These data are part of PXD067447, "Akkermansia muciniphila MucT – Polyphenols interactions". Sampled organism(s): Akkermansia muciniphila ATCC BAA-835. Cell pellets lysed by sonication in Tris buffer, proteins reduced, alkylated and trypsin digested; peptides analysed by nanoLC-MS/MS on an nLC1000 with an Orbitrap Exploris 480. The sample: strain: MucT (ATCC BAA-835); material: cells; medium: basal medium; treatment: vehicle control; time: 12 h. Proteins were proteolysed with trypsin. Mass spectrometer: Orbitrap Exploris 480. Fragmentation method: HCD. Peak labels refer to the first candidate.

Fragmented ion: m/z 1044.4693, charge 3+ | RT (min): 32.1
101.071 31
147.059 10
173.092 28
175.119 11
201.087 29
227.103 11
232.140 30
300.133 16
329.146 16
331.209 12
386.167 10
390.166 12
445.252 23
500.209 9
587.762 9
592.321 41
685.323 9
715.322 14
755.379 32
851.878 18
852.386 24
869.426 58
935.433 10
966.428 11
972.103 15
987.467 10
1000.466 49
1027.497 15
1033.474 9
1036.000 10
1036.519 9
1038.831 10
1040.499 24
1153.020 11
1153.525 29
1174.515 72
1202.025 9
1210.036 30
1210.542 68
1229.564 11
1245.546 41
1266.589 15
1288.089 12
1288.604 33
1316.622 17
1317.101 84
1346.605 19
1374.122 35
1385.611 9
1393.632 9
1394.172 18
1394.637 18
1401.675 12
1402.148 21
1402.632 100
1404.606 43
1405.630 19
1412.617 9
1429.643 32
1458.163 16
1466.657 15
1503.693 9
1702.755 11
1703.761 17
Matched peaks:
y1: 175.119
y2: 232.140
y3: 331.209
y4: 445.252
y5: 592.321
y6: 755.379
y7: 869.426
y8: 1000.466
y9: 1174.515
y9++: 587.762
y10: 1245.546
y11: 1346.605
y15: 1702.755
y15++: 851.878
y20++: 1153.020
y21++: 1210.036
y23++: 1288.089
b2: 201.087
b3: 329.146
b4: 386.167
b5: 500.209
b11: 1040.499
b13: 1266.589
b14: 1429.643
b14++: 715.322
y12-H2O: 1385.611
y26-NH3++: 1393.632
b14-NH3: 1412.617
a2: 173.092
int(PE): 227.103
int(QGN): 300.133
int(PEY): 390.166
imm(Q): 101.071
y15++ iso1: 852.386
y20++ iso1: 1153.525
y21++ iso1: 1210.542
y15 iso1: 1703.761
Peptide candidates: {"AEQGNGGVNGRPEYPCVGTAC(+71.04)MNYFNVGR": "good"}
Modified residues: propionamide on C21 | Elemental formula: C131H199N41O43S3 | Calculated mass: 3130.3808 Da | Explained intensity: 61% | Bonds covered: 21 of 28 | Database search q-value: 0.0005 | From protein: Phosphoglucomutase/phosphomannomutase alpha/beta/alpha domain I (Amuc_0155, B2ULV5) | Position in protein: 87-115 | Species: Akkermansia muciniphila | Precursor neutral mass: 3130.386 Da | Order not fixed by the main ion series: A1-E2, G7-V8, G10-R11, P12-E13, P15-G18